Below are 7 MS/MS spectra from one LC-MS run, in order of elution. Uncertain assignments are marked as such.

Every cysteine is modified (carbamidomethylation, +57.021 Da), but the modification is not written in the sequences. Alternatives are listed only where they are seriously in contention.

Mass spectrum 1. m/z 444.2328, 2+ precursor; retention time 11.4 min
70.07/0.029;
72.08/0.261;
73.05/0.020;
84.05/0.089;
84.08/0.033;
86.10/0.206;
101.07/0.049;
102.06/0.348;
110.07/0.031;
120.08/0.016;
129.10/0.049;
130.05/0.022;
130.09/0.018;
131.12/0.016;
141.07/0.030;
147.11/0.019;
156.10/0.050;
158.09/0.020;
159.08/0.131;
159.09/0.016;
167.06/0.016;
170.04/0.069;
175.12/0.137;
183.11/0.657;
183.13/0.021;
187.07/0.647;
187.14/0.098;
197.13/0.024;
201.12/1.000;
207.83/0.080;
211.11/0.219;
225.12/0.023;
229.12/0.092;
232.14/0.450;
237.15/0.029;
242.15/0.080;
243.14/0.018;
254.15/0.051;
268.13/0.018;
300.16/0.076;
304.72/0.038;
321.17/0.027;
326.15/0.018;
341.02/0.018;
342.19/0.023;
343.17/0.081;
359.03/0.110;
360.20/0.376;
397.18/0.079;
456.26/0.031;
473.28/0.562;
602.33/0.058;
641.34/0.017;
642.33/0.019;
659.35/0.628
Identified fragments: 72.08 = imm(V), 84.05 = imm(E-H2O), 86.10 = imm(L/I), 101.07 = imm(Q), 102.06 = a1, 158.09 = y1-NH3, 159.08 = internal GE-CO, 175.12 = y1, 187.07 = internal GE, 201.12 = a2, 211.11 = b2-H2O, 225.12 = internal EL-H2O, 229.12 = b2, 232.14 = y2, 237.15 = y4^2, 242.15 = internal LQ, 243.14 = internal EL, 268.13 = b3-H2O, 300.16 = internal GEL, 321.17 = y6-H2O^2, 342.19 = y3-H2O, 343.17 = y3-NH3, 360.20 = y3, 397.18 = b4-H2O, 456.26 = y4-NH3, 473.28 = y4, 602.33 = y5, 641.34 = y6-H2O, 659.35 = y6
Sequence: EVGELQGR
Posterior probability: 0.99
Chemical formula: C36H62N12O14; Error: +0.2 ppm; Bonds covered: 6 of 7; From protein: Myosin-14 (MYH14, Q7Z406)

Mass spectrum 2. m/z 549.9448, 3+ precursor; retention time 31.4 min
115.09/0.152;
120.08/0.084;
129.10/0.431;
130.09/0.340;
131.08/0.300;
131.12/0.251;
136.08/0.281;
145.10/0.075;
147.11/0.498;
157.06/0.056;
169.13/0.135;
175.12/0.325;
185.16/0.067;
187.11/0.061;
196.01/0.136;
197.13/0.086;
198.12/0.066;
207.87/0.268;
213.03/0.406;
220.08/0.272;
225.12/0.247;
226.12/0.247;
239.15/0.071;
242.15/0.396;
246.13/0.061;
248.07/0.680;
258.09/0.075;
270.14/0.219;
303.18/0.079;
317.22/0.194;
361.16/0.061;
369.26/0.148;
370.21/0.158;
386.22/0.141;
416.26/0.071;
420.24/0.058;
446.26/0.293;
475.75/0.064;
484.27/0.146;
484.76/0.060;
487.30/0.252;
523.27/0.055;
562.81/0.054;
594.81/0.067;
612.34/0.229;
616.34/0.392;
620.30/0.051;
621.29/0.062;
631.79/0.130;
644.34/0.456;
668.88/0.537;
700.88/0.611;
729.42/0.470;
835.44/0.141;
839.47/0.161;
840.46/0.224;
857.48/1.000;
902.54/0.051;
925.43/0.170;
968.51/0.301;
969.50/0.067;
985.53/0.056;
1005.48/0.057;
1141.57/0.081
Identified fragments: 129.10 = y1-H2O, 130.09 = y1-NH3, 147.11 = y1, 220.08 = a2, 248.07 = b2, 317.22 = y3, 361.16 = b3, 369.26 = internal LVR, 446.26 = y4, 562.81 = y10-CH4SO^2, 594.81 = y10^2, 644.34 = y11^2, 668.88 = y12-CH4SO^2, 700.88 = y12^2
Sequence: SCLVRPLM[+15.9949]NDEGLK
Posterior probability: 0.90
Chemical formula: C68H118N20O23S2; Error: +0.3 ppm; Bonds covered: 6 of 13; From protein: Aldehyde dehydrogenase, dimeric NADP-preferring (ALDH3A1, P30838)
Further peaks fit a co-eluting peptide: IQQLEALQR, 2+, precursor 549.82. Ions: 175.12 = y1, 242.15 = b2, 303.18 = y2, 370.21 = b3, 416.26 = y3, 487.30 = y4, 612.34 = b5, 616.34 = y5, 729.42 = y6, 857.48 = y7

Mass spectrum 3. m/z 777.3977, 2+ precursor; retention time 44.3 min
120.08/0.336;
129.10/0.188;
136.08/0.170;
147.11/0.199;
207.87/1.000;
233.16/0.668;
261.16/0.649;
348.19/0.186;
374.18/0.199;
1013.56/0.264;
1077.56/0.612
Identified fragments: 120.08 = imm(F), 129.10 = y1-H2O, 147.11 = y1, 233.16 = a2, 261.16 = b2, 348.19 = b3, 1013.56 = y11-CH4SO, 1077.56 = y11
Sequence: IFSEPGSLSM[+15.9949]ATVAK
Posterior probability: 0.90
Chemical formula: C68H112N16O23S; Error: +0.1 ppm; Bonds covered: 4 of 14; From protein: Growth hormone-regulated TBC protein 1 (GRTP1, Q5TC63)

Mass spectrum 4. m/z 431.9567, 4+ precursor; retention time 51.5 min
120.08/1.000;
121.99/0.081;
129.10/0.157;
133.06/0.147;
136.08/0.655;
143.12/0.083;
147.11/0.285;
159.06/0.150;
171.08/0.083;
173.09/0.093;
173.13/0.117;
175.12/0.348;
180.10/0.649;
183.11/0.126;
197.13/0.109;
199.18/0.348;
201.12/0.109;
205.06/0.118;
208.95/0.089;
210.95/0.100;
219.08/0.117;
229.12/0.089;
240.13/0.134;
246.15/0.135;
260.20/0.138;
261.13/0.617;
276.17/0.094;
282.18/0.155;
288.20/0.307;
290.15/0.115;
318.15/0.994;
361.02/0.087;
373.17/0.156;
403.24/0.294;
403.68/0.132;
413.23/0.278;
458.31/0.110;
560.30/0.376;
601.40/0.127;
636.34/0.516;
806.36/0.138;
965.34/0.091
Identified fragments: 120.08 = imm(F), 136.08 = imm(Y), 175.12 = y1, 276.17 = y2, 373.17 = b3, 403.68 = y6^2, 413.23 = y3, 560.30 = y4, 806.36 = y6
Sequence: DKEVGNLYDMFHTR
Posterior probability: 0.90
Chemical formula: C75H113N21O24S; Error: -0.6 ppm; Bonds covered: 6 of 13; From protein: Deoxynucleoside triphosphate triphosphohydrolase SAMHD1 (SAMHD1, Q9Y3Z3)

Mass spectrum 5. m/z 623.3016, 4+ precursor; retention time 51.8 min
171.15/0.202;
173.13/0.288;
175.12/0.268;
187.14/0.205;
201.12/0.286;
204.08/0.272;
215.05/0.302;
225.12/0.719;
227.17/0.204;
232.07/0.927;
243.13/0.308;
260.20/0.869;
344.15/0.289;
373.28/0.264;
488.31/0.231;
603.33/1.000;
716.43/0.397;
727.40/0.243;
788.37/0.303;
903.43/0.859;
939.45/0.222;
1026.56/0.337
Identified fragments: 187.14 = y3^2, 204.08 = a2, 227.17 = internal IL, 232.07 = b2, 260.20 = y2, 344.15 = internal LDD, 373.28 = y3, 488.31 = y4, 603.33 = y5, 716.43 = y6, 939.45 = b9
Sequence: ACVVHGSDLKDM[+15.9949]TSEQLDDILK
Posterior probability: 0.90
Chemical formula: C103H172N28O39S2; Error: -0.2 ppm; Bonds covered: 7 of 21; From protein: Sodium/potassium-transporting ATPase subunit alpha-1 (ATP1A1, P05023)

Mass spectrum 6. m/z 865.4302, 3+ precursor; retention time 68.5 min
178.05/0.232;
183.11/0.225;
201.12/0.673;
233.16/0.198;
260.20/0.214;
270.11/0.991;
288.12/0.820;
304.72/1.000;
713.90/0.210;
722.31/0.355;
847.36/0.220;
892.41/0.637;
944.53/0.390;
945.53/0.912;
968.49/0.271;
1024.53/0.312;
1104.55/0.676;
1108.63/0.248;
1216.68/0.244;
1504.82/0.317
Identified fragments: 260.20 = y2, 270.11 = b3-H2O, 288.12 = b3, 1024.53 = y18^2, 1104.55 = y19^2, 1504.82 = y13
Sequence: ASEVCLDDTVTTEKELDTVEVLK
Posterior probability: 0.60

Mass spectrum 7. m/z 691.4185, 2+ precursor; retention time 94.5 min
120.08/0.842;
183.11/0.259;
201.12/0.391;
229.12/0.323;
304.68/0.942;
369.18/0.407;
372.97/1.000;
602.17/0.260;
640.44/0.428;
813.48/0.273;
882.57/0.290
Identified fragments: 201.12 = a2, 229.12 = b2, 640.44 = y6, 882.57 = y8
Sequence: LDLSALEPVLLAK
Posterior probability: 0.90
Chemical formula: C64H112N14O19; Error: -0.3 ppm; Bonds covered: 3 of 12; From protein: Dynein axonemal heavy chain 6 (DNAH6, Q9C0G6)

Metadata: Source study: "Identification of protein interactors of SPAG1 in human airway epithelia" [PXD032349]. The sample comes from Homo sapiens. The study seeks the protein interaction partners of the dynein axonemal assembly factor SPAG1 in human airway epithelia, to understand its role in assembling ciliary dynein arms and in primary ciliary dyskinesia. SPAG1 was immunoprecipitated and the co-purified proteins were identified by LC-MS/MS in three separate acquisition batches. Enzyme used for proteolysis: trypsin. Data were collected with HCD fragmentation on Q Exactive HF.